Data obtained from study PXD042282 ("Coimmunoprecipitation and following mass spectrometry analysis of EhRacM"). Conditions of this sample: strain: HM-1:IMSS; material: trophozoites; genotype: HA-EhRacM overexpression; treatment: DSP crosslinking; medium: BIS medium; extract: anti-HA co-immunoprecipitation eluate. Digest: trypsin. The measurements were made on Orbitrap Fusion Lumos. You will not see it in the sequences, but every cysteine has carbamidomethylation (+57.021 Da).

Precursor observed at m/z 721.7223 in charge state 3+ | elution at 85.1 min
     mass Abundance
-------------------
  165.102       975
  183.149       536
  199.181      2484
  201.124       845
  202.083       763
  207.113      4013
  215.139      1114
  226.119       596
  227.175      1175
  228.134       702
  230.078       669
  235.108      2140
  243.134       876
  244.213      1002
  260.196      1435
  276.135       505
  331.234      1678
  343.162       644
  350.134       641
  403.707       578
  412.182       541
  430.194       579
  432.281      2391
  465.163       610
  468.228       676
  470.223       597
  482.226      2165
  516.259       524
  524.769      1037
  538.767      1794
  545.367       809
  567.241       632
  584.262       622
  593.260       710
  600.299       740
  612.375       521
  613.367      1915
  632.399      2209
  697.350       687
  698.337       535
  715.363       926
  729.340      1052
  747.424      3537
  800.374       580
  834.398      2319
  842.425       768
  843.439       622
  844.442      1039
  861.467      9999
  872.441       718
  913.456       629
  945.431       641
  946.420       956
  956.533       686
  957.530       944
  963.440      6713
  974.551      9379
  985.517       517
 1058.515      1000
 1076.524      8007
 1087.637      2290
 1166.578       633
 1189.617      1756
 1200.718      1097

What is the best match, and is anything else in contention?
YADDKQLELILNDSLTALK
Certainty: almost certain
Other possibilities: n/a

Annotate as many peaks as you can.
199.181 (int(LI-CO)) | 201.124 (int(SL)) | 202.083 (int(ND-CO)) | 207.113 (a2) | 215.139 (int(LT)) | 227.175 (int(LI)) | 228.134 (int(LN)) | 230.078 (int(ND)) | 235.108 (b2) | 243.134 (int(LE)) | 260.196 (y2) | 331.234 (y3) | 343.162 (int(LND)) | 350.134 (b3) | 430.194 (int(ADDK)) | 432.281 (y4) | 465.163 (b4) | 482.226 (b8++) | 538.767 (b9++) | 545.367 (y5) | 593.260 (b5) | 632.399 (y6) | 747.424 (y7) | 834.398 (b7) | 844.442 (y8-NH3) | 861.467 (y8) | 945.431 (b8-H2O) | 946.420 (b8-NH3) | 956.533 (y9-H2O) | 957.530 (y9-NH3) | 963.440 (b8) | 974.551 (y9) | 1058.515 (b9-H2O) | 1076.524 (b9) | 1087.637 (y10) | 1189.617 (b10) | 1200.718 (y11)

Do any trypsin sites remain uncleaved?
Yes, 1: after K5.